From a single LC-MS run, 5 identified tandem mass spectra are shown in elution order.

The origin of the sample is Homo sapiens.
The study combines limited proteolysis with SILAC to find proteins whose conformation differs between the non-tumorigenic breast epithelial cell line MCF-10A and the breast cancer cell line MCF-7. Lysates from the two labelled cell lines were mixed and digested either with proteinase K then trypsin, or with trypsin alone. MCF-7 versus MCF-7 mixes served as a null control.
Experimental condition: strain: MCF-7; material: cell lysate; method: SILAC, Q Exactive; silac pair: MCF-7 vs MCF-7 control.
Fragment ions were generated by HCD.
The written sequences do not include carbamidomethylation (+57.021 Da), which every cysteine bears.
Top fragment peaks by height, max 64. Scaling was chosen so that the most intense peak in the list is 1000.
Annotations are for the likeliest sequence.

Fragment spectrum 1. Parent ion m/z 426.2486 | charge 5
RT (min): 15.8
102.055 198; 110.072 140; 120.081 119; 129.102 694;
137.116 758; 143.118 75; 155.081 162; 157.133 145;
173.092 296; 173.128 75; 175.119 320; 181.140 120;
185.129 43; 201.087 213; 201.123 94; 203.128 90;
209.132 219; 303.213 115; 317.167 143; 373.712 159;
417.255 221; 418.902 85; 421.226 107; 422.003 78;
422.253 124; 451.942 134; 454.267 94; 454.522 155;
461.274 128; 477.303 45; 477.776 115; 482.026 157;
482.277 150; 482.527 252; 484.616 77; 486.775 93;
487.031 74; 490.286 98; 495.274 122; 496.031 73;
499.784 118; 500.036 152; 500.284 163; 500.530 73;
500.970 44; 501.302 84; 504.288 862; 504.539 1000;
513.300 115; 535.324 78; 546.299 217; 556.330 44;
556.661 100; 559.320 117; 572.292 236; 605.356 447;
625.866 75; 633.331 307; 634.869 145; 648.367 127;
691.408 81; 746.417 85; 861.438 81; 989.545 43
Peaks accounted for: 175.119 = y1, 303.213 = y2, 417.255 = y3, 209.132 = y3++, 546.299 = y4, 633.331 = y5, 317.167 = y5++, 746.417 = y6, 373.712 = y6++, 861.438 = y7, 989.545 = y8, 495.274 = y8++, 559.320 = y9++, 418.902 = y10+++, 556.330 = y13+++, 605.356 = y14+++, 648.367 = y15+++, 185.129 = b2, 691.408 = b11++, 461.274 = b11+++, 157.133 = a2, 102.055 = immonium E, 110.072 = immonium H, 120.081 = immonium F
Candidate sequences:
1. IAEFKRKHKKDISENKR: high, 99%

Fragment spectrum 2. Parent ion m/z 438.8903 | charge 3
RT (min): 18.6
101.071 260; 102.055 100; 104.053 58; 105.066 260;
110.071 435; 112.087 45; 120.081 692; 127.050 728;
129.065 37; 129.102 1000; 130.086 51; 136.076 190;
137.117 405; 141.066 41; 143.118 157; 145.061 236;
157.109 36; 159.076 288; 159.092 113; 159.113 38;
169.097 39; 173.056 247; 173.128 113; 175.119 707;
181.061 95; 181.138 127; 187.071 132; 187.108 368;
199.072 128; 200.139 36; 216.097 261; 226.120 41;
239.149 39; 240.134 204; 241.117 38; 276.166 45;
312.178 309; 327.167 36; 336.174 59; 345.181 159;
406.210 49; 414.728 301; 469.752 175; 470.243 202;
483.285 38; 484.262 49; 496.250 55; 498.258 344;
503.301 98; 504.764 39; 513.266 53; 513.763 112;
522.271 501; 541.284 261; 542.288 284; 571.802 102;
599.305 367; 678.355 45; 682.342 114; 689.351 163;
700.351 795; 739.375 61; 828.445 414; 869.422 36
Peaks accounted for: 175.119 = y1, 312.178 = y2, 498.258 = y3, 599.305 = y4, 700.351 = y5, 828.445 = y6, 414.728 = y6++, 522.271 = y8++, 571.802 = y9++, 173.056 = b2, 157.109 = y1-H2O, 241.117 = y3-NH3++, 682.342 = y5-H2O, 406.210 = y6-NH3++, 469.752 = y7-H2O++, 470.243 = y7-NH3++, 513.266 = y8-H2O++, 513.763 = y8-NH3++, 145.061 = a2, 159.113 = int VS-CO, 169.097 = int VS-H2O, 187.108 = int VS, 216.097 = int SQ, 101.071 = immonium Q, 110.071 = immonium H, 112.087 = immonium R-NH3, 159.092 = immonium W
Candidate sequences:
1. GDVSQKTTWHR: high, 99%

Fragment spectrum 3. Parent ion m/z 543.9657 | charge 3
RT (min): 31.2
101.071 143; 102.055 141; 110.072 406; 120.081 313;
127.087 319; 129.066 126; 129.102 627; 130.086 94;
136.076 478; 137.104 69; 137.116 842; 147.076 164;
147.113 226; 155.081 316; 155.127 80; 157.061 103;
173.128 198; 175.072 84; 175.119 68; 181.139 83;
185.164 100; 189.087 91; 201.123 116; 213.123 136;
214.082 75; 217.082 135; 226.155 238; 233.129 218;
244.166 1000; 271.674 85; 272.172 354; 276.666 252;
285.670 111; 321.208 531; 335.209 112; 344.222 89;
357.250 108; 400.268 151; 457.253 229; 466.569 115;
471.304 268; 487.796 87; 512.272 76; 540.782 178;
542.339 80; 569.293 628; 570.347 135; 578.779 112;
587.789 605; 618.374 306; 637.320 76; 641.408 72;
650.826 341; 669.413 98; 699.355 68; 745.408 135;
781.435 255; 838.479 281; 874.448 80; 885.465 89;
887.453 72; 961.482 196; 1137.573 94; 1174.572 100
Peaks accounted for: 147.113 = y1, 244.166 = y2, 357.250 = y3, 745.408 = y7, 874.448 = y8, 961.482 = y9, 457.253 = b4, 285.670 = b5++, 669.413 = b6, 335.209 = b6++, 885.465 = b8, 1174.572 = b11, 587.789 = b11++, 637.320 = b12++, 129.102 = y1-H2O, 130.086 = y1-NH3, 226.155 = y2-H2O, 276.666 = b5-H2O++, 578.779 = b11-H2O++, 641.408 = a6, 102.055 = immonium E
Candidate sequences:
1. RDGKLVSESSDVLPK: high, 99%

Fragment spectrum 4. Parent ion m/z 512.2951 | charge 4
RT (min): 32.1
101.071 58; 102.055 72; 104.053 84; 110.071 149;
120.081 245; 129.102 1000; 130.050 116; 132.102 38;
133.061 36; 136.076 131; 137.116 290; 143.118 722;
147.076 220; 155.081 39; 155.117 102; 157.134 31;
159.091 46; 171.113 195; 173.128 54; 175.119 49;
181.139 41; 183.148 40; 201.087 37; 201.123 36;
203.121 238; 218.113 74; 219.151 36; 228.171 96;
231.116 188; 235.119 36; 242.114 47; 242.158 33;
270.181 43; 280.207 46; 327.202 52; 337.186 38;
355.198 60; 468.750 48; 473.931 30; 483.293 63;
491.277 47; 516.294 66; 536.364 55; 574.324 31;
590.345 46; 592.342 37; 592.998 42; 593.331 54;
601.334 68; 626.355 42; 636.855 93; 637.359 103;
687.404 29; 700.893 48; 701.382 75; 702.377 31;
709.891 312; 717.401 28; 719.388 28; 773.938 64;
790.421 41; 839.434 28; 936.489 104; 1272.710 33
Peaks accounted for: 147.076 = y1, 218.113 = y2, 574.324 = y5, 702.377 = y6, 839.434 = y7, 936.489 = y8, 468.750 = y8++, 709.891 = y13++, 773.938 = y14++, 516.294 = y14+++, 592.998 = y16+++, 171.113 = b2, 270.181 = b3, 130.050 = y1-NH3, 201.087 = y2-NH3, 701.382 = y13-NH3++, 143.118 = a2, 242.114 = int PGS, 355.198 = int PGSI, 483.293 = int PGSIK, 719.388 = int PHQKVE, 101.071 = immonium Q, 102.055 = immonium E, 104.053 = immonium M, 110.071 = immonium H, 593.331 = y16+++ isotope
Candidate sequences:
1. GLVMVKPGSIKPHQKVEAQ: high, 99%

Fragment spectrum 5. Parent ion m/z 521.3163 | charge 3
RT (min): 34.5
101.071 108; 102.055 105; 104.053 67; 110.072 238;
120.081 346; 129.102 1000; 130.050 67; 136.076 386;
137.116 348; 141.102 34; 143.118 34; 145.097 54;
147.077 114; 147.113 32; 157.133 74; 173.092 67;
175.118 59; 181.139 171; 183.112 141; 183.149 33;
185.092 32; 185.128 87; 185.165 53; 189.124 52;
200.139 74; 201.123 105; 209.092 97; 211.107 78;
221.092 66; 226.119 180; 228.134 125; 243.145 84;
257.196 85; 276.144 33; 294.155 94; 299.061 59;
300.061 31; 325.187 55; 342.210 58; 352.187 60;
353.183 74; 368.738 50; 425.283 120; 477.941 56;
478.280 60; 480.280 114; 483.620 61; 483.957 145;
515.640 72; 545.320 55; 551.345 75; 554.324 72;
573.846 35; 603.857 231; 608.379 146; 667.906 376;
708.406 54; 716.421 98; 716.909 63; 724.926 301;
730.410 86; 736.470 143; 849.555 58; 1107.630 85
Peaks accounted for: 189.124 = y2, 352.187 = y3, 480.280 = y4, 608.379 = y5, 736.470 = y6, 368.738 = y6++, 849.555 = y7, 425.283 = y7++, 554.324 = y9++, 603.857 = y10++, 667.906 = y11++, 724.926 = y12++, 483.620 = y12+++, 228.134 = b2, 545.320 = y9-H2O++, 716.421 = y12-NH3++, 211.107 = b2-NH3, 200.139 = a2, 515.640 = p-NH3+++, 102.055 = immonium E, 136.076 = immonium Y
Candidate sequences:
1. INKVEELKKKYGI: high, 99%